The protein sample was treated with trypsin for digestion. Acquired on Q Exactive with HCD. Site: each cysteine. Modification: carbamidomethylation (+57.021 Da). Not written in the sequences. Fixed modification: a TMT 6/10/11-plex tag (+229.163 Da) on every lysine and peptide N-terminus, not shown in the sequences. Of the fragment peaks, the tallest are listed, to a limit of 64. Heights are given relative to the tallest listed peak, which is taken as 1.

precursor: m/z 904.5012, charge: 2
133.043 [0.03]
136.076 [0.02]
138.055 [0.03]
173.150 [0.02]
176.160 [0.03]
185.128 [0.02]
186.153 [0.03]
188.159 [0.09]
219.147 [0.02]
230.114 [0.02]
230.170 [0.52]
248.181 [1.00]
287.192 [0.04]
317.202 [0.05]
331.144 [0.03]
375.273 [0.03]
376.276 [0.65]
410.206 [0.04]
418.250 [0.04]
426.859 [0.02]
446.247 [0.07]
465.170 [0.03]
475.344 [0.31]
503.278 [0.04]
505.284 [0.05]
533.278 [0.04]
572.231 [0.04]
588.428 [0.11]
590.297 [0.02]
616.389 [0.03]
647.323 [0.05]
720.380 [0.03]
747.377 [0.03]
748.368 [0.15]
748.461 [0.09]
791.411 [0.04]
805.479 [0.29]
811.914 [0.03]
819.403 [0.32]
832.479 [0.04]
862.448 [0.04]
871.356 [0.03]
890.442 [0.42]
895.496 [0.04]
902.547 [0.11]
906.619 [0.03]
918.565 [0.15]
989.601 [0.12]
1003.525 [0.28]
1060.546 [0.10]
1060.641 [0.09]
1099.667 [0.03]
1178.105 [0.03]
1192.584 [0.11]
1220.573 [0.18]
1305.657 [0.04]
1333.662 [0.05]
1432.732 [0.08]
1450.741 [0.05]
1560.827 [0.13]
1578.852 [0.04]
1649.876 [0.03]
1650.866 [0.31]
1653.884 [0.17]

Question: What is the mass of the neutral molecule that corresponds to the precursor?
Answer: The expression (m/z − 1.00728) × 2 evaluates to 1806.988 Da.

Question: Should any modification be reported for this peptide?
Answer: No modifications to list.

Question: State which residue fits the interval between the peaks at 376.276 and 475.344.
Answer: The gap equals 99.068 and corresponds to valine (V), which has a residue mass of 99.068.

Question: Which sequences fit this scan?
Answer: EHVDRHGCIVK
How sure: 95%
Next best: none in contention

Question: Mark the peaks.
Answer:
376.28: y1
475.34: y2
588.43: y3
748.46: y4
805.48: y5
1003.53: b6
1060.55: b7
1220.57: b8
1333.66: b9
1432.73: b10
1192.58: a8
895.50: parent-H2O^2
331.14: int GCI
133.04: imm C(cam)
230.17: tag ion

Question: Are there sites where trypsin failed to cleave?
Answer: 1 skipped, after R5.

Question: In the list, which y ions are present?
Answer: y1, y2, y3, y4 and y5.

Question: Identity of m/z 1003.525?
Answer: Peak m/z 1003.525 -> b6: the first 6 residues (EHVDRH), charge 1+.

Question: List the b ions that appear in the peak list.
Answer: b6, b7, b8, b9 and b10.